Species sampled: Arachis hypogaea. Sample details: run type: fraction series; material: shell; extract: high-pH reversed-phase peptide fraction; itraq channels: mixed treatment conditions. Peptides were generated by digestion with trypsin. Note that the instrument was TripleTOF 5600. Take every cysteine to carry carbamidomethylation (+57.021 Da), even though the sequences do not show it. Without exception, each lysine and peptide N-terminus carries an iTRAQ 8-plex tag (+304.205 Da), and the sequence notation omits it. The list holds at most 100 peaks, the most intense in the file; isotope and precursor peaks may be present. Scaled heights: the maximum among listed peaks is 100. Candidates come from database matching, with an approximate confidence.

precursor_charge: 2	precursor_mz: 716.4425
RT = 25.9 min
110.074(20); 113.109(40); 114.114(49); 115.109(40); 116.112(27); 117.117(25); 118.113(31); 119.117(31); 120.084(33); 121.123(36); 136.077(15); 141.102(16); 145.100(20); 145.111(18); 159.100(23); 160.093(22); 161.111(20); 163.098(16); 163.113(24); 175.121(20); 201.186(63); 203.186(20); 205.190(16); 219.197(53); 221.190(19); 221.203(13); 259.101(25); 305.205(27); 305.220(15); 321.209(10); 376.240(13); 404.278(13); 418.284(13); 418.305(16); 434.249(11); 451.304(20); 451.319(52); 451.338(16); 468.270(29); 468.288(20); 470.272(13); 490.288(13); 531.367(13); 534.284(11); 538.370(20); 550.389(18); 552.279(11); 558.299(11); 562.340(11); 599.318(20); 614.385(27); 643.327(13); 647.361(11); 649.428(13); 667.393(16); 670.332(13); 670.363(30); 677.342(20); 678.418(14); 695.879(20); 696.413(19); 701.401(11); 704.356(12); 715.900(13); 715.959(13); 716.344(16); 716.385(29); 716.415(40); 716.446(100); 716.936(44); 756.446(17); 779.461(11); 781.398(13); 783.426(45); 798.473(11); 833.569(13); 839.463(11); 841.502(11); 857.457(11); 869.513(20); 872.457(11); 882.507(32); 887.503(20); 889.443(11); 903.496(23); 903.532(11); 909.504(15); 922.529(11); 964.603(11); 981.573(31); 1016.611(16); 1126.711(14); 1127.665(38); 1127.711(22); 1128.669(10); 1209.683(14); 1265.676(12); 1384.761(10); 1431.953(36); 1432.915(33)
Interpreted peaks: 113.109: reporter ion; 114.114: reporter ion; 115.109: reporter ion; 116.112: reporter ion; 117.117: reporter ion; 118.113: reporter ion; 119.117: reporter ion; 136.077: Imm-Y; 451.319: y1; 468.270: b1; 550.389: y2; 599.318: b2; 670.363: b3; 716.446: prec^2+; 783.426: b4; 833.569: y5; 882.507: b5; 964.603: y6; 981.573: b6
Putative peptide: YMALVVK 95%
PTMs: only the fixed ones | Formula: C53[13C]14H114N14[15N]2O15S | Calculated mass: 1430.8781 Da | Precursor error: -5.3 ppm | Backbone bonds with an ion: 6 of 6 | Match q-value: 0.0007